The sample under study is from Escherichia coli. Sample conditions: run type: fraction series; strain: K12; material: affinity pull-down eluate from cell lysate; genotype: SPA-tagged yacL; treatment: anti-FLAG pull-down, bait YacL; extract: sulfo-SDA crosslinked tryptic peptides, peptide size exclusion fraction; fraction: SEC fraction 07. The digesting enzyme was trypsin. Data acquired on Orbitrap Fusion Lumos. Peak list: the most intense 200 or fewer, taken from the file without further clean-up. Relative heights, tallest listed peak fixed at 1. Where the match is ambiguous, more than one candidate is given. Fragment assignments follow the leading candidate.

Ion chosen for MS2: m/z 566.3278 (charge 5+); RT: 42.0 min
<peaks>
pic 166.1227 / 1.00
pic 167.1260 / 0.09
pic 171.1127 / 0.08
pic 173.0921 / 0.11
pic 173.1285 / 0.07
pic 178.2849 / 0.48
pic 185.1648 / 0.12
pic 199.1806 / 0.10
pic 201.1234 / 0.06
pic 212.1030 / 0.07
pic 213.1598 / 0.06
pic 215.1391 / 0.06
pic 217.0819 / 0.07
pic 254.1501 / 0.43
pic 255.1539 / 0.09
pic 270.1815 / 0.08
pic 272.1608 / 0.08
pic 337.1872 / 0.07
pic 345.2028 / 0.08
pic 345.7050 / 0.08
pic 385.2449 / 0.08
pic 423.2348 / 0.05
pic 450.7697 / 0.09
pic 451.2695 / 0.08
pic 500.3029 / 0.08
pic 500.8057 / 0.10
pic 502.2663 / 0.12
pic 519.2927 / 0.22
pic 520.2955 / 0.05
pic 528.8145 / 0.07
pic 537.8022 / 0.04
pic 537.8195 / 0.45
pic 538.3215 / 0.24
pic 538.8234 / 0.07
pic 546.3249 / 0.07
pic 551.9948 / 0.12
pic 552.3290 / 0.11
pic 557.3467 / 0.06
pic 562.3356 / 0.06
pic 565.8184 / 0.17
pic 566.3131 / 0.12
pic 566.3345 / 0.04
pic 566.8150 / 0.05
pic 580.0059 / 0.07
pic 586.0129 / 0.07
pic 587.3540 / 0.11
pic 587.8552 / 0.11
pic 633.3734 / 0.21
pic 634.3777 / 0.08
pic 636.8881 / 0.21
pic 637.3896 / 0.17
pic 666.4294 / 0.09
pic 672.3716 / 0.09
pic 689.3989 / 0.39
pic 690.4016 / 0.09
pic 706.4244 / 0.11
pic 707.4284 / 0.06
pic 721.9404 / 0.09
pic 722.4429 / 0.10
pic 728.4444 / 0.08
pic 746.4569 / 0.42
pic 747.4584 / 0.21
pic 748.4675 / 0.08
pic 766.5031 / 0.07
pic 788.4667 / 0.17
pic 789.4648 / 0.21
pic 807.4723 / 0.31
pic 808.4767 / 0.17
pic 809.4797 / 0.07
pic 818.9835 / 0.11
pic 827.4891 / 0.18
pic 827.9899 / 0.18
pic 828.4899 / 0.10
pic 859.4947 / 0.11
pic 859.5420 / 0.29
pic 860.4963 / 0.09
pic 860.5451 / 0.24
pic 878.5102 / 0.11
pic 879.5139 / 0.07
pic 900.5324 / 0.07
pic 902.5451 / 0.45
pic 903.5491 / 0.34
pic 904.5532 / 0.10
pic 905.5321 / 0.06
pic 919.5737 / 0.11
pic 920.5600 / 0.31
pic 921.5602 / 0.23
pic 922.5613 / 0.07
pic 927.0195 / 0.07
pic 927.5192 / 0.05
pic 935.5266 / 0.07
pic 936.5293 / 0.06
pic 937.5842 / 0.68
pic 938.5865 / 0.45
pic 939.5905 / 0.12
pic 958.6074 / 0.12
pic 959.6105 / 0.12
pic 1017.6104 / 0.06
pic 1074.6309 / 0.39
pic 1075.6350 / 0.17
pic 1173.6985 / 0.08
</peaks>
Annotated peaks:
mz,ion
270.18,int IGV
345.20,b6++
502.27,b4-NH3
519.29,b4
520.30,b4 isotope
528.81,y9-H2O++
537.82,y9++
538.32,y9++ isotope
538.82,y9++ 2nd isotope
551.99,y15+++
552.33,y15+++ isotope
587.35,y10++
587.86,y10++ isotope
636.89,y11++
637.39,y11++ isotope
672.37,b6-NH3
689.40,b6
690.40,b6 isotope
721.94,y13++
722.44,y13++ isotope
788.47,b7
827.49,y15++
827.99,y15++ isotope
828.49,y15++ 2nd isotope
878.51,y7
879.51,y7 isotope
927.02,y17-NH3++
927.52,y17-NH3++ isotope
935.53,y17++
1074.63,y9
1075.64,y9 isotope
1173.70,y10
Proposed peptide: KYINIGVAVDTPNGLVVPVFKDVNKK (highly likely)
Mods: none
Chemical formula: C131H215N33O36
Precursor mass error: +0.7 ppm
Bond coverage: 10 of 25
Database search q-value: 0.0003
Organism: Escherichia coli
Precursor neutral mass: 2826.603 Da
Order not fixed by the main ion series: K1-N4, I5-G6, A8-V9, D10-T11, P12-N13, G14-L15, P18-V19, F20-K26